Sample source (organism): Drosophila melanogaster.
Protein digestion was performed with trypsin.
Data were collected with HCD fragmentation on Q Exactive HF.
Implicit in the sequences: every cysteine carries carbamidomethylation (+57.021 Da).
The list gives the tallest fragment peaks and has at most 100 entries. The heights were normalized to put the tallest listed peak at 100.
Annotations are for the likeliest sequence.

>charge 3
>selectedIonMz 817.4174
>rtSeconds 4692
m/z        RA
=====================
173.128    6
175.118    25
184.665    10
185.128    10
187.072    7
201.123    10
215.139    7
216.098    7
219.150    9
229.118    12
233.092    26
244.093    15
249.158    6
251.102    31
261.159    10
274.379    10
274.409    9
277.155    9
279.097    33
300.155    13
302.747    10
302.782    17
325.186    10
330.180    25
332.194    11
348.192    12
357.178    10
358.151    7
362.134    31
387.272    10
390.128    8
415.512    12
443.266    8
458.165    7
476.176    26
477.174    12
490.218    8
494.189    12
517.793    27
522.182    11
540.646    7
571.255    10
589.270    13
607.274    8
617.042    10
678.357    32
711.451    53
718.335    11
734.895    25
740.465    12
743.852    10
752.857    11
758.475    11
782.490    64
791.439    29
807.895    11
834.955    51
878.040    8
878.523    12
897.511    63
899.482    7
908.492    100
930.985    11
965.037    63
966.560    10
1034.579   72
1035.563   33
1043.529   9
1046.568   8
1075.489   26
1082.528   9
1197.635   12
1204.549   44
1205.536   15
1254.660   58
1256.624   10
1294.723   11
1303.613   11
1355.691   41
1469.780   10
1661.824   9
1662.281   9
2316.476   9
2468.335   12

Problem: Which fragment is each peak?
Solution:
mz,ion
175.118,y1 +R
387.272,y3 +VL
711.451,y7
782.490,y8 +A
897.511,y9 +D
1034.579,y10 +H
517.793,y10++
1197.635,y11 +Y
1254.660,y12 +G
1355.691,y13 +T
678.357,y13++
734.895,y14++ +L
791.439,y15++ +L
834.955,y16++ +S
908.492,y17++ +F
965.037,y18++ +I
1046.568,y19++ +Y
244.093,b3 +GGE
522.182,b5 +DY
899.482,y17-H2O++
216.098,a3
494.189,a5
173.128,SL-CO internal
187.072,GE internal
201.123,SL internal
215.139,LT internal
249.158,YI-CO internal
251.102,DY-CO internal
261.159,IF internal
277.155,YI internal
279.097,DY internal
325.186,PAGV internal
330.180,IFS-H2O internal
348.192,IFS internal
358.151,GYH internal

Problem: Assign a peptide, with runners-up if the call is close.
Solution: GGEDYIFSLLTGYHDAPAGVVLR (very high, 99%)

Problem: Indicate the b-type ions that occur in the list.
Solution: b3 and b5.

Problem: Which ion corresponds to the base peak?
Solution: You are looking at y17++ at m/z 908.492, which corresponds to the last 17 residues (FSLLTGYHDAPAGVVLR), charge 2+.

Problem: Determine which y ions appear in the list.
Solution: y1, y3, y7, y8, y9, y10, y11, y12, y13, y14, y15, y16, y17, y18 and y19.

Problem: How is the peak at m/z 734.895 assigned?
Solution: What appears at m/z 734.895 is y14++, namely the last 14 residues (LTGYHDAPAGVVLR), charge 2+.